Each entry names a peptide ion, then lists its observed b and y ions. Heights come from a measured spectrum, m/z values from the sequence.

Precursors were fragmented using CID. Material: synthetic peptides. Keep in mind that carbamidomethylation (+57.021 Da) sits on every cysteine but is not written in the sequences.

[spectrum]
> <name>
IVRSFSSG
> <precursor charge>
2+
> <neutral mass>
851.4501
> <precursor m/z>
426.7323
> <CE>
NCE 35
Mass;Abund;Annotation
163.071;0.39;y2
213.160;0.29;b2
250.103;0.16;y3
345.700;0.06;b6^2+
369.261;0.24;b3
370.190;0.05;y7^2+
389.216;0.49;b7^2+
397.172;0.04;y4
456.293;0.08;b4
484.204;0.10;y5
603.361;0.57;b5
640.305;1.00;y6
690.393;0.98;b6
739.373;0.14;y7
777.425;0.05;b7

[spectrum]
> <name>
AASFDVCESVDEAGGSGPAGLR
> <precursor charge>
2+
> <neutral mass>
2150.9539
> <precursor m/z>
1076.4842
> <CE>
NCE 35
Mass;Abund;Annotation
345.224;0.07;y3
377.182;0.02;b4
416.262;0.04;y4
486.249;0.04;y11^2+
492.209;0.02;b5
513.314;0.14;y5
543.762;0.04;y12^2+
570.336;0.41;y6
591.277;0.12;b6
593.297;0.03;y13^2+
636.813;0.04;y14^2+
657.368;0.22;y7
701.334;0.05;y15^2+
714.389;0.30;y8
751.308;0.06;b7
771.411;1.00;y9
781.349;0.07;y16^2+
830.883;0.09;y17^2+
842.448;0.60;y10
880.351;0.17;b8
888.397;0.14;y18^2+
961.931;0.12;y19^2+
967.383;0.20;b9
971.490;0.51;y11
1005.447;0.25;y20^2+
1040.966;0.20;y21^2+
1066.451;0.05;b10
1086.517;0.62;y12
1181.478;0.26;b11
1185.586;0.31;y13
1272.618;0.48;y14
1310.521;0.17;b12
1381.558;0.27;b13
1401.661;0.26;y15
1438.579;0.10;b14
1495.601;0.10;b15
1561.691;0.46;y16
1582.633;0.17;b16
1639.654;0.09;b17
1660.760;0.14;y17
1736.707;0.02;b18
1775.786;0.09;y18
1807.744;0.13;b19
1864.765;0.03;b20
1922.855;0.01;y19
1977.849;0.07;b21

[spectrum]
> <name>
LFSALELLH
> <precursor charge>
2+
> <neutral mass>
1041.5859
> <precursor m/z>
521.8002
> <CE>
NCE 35
Mass;Abund;Annotation
156.077;0.01;y1
261.160;0.29;b2
269.161;0.02;y2
348.192;0.06;b3
382.245;0.13;y3
391.724;0.02;y7^2+
419.229;0.03;b4
465.258;0.04;y8^2+
511.287;0.10;y4
532.313;0.03;b5
624.372;0.16;y5
661.356;0.05;b6
695.409;0.10;y6
774.440;0.02;b7
782.441;1.00;y7
887.524;0.03;b8
929.509;0.03;y8

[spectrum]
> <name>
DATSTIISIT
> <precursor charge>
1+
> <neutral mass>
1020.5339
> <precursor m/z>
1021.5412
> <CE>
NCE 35
Mass;Abund;Annotation
546.350;0.02;y5
589.283;0.12;b6
702.367;0.30;b7
789.399;0.44;b8
902.483;1.00;b9
906.514;0.02;y9

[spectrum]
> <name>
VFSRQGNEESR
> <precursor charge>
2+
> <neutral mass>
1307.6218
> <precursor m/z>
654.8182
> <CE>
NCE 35
Mass;Abund;Annotation
247.144;0.04;b2
262.151;0.64;y2
334.176;0.02;b3
391.194;0.25;y3
459.725;0.02;b8^2+
488.234;0.07;y8^2+
490.277;0.20;b4
520.236;0.05;y4
531.750;0.11;y9^2+
567.762;0.07;b10^2+
605.284;0.16;y10^2+
618.336;0.18;b5
634.279;0.13;y5
675.357;0.04;b6
691.301;0.24;y6
789.400;0.13;b7
819.359;0.31;y7
918.443;0.47;b8
1047.485;1.00;b9
1134.517;0.16;b10

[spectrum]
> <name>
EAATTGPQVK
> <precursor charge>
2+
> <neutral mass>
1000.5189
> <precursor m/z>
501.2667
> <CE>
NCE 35
Mass;Abund;Annotation
147.113;0.07;y1
201.087;0.04;b2
246.181;0.08;y2
272.124;0.07;b3
365.708;0.11;y7^2+
373.172;0.11;b4
374.240;0.03;y3
401.227;0.07;y8^2+
471.293;0.24;y4
474.219;0.86;b5
528.314;1.00;y5
531.241;0.03;b6
629.362;0.87;y6
730.409;0.24;y7
756.352;0.04;b8
801.446;0.13;y8
855.421;0.13;b9
872.484;0.01;y9

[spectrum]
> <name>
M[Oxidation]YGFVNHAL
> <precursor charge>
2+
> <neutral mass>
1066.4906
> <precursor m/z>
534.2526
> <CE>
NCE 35
Mass;Abund;Annotation
203.139;0.03;y2
311.106;0.40;b2
340.198;0.07;y3
350.692;0.03;y6^2+
368.127;0.20;b3
433.187;0.18;b7^2+
454.241;0.45;y4
460.735;0.05;y8^2+
468.705;0.73;b8^2+
515.196;0.23;b4
553.309;0.42;y5
614.264;0.13;b5
700.378;0.25;y6
728.307;0.03;b6
757.399;1.00;y7
865.366;0.05;b7
920.462;0.07;y8
936.403;0.02;b8

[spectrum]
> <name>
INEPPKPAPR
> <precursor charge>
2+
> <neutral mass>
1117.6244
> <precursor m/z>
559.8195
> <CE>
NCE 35
Mass;Abund;Annotation
228.134;0.09;b2
272.172;0.02;y2
284.682;0.01;y5^2+
333.208;0.05;y6^2+
340.192;0.04;b6^2+
343.209;0.01;y3
357.177;0.09;b3
381.735;1.00;y7^2+
440.262;0.35;y4
446.256;0.08;y8^2+
454.230;0.01;b4
503.277;0.14;y9^2+
551.282;0.11;b5
568.357;0.03;y5
665.409;0.15;y6
762.462;0.57;y7
847.467;0.01;b8
891.505;0.08;y8
1005.548;0.02;y9